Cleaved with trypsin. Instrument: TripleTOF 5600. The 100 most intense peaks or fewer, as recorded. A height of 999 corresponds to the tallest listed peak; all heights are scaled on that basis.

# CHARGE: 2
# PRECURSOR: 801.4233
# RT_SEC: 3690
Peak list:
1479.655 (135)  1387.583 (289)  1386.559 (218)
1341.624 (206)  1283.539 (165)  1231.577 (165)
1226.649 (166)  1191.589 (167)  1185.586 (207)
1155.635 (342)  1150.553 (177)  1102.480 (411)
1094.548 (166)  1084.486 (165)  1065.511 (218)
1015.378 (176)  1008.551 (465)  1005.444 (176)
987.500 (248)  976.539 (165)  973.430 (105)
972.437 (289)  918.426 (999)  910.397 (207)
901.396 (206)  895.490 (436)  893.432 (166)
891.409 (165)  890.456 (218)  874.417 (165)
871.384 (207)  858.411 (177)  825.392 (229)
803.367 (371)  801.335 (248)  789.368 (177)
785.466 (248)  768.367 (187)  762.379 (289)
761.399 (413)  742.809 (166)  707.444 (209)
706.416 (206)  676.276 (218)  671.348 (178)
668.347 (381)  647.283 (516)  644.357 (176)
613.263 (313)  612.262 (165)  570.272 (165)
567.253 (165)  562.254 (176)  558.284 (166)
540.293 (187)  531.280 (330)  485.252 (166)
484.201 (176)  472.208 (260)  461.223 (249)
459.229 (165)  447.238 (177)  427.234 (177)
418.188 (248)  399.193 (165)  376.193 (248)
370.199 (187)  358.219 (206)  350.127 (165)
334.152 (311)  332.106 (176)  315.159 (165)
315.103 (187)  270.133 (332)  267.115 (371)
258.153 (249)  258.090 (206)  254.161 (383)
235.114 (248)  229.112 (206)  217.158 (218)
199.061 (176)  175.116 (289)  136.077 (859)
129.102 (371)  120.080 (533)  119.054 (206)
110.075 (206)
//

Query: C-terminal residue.
Arginine, i.e. R.

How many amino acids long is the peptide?
13 residues in total.

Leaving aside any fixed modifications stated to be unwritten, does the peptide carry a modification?
No, nothing to report.

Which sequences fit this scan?
FIDAFLNIHNELR
Chance of being right: 99%
Lower-ranked matches: none

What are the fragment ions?
y1 175.116
y4 531.280
y5 668.347
y7 895.490
y8 1008.551
y9 1155.635
y10 1226.649
y11 2+ 671.348
b3 376.193
b10 1185.586
immonium F 120.080

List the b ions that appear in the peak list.
b3 and b10.

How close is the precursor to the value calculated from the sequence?
theoretical_mz=801.4254; error=-2.6 ppm.